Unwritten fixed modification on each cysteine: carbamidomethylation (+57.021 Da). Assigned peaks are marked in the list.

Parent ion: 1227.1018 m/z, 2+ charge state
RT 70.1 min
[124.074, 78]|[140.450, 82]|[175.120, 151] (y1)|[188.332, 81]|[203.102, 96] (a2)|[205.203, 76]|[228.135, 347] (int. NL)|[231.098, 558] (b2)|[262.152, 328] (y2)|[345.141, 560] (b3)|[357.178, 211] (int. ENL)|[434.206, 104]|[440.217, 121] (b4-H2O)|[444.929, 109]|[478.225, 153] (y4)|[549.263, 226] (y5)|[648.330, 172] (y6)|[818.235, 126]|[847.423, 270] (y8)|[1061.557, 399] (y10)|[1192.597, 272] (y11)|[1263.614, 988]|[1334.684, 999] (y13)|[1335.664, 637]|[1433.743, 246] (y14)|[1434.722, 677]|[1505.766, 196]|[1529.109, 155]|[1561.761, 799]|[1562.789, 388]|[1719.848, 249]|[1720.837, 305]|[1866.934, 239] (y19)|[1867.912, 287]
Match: TENLEFGTGAVAAMTLAQVASESR (prob. 99%)
Modifications: none
Precursor mass error: -0.6 ppm
Intensity explained: 50%
Backbone bonds with an ion: 13 of 23

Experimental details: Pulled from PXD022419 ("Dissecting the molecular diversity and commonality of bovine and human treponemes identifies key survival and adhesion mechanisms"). Sample details: organism: Treponema pedis; material: cell pellet. The proteins were cleaved with trypsin. The mass spectrometer used for acquisition was Q Exactive.